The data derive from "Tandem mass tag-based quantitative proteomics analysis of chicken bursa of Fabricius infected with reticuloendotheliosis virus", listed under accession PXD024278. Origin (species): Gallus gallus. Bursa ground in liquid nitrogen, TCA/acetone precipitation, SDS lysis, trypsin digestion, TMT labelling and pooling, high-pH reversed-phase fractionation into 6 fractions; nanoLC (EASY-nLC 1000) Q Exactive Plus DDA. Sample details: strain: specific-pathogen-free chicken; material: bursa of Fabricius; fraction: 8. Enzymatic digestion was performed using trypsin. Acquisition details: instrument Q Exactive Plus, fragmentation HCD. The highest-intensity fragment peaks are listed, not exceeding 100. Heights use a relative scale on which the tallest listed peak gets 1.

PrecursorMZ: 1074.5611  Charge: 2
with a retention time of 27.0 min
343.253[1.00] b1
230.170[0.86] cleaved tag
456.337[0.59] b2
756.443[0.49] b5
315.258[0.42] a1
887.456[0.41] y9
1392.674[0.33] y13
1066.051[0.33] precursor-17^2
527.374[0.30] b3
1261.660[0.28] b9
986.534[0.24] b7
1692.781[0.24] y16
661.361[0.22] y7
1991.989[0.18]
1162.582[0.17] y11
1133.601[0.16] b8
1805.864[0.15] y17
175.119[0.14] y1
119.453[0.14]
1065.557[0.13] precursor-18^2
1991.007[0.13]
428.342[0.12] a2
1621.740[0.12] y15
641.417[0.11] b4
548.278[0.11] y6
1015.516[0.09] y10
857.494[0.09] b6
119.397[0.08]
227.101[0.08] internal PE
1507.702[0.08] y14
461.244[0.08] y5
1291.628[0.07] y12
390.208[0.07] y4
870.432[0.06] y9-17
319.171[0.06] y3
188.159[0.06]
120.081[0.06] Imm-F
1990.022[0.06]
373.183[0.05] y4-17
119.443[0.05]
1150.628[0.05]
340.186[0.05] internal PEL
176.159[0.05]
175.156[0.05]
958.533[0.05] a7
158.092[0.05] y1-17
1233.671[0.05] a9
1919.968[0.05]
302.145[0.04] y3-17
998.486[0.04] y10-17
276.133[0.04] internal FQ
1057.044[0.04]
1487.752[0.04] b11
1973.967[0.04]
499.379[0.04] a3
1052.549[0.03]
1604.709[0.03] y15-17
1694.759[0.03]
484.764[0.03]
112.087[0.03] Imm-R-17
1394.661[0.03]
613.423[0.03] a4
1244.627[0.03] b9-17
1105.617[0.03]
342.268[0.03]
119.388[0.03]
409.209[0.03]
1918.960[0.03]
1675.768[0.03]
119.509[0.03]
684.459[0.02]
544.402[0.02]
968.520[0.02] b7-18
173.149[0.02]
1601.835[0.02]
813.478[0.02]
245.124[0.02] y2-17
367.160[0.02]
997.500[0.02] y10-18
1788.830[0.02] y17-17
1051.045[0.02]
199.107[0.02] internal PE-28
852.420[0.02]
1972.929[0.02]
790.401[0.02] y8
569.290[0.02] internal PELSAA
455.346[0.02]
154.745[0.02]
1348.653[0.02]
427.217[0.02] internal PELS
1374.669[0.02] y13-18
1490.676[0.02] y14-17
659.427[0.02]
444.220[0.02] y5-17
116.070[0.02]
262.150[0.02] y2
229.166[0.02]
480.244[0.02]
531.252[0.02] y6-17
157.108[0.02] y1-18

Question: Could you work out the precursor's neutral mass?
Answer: Mass (neutral) 2147.108 Da, computed as (m/z − 1.00728) × 2.

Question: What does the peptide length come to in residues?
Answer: 18 residues.

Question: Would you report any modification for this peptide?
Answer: Yes (a TMT 6/10/11-plex tag on the N-terminus).

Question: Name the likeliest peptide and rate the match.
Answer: {"(tmt)-LIANDTEFQPELSAAGSR": 0.99}

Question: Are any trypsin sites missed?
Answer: There are none.

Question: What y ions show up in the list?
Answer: y1, y2, y3, y4, y5, y6, y7, y8, y9, y10, y11, y12, y13, y14, y15, y16 and y17.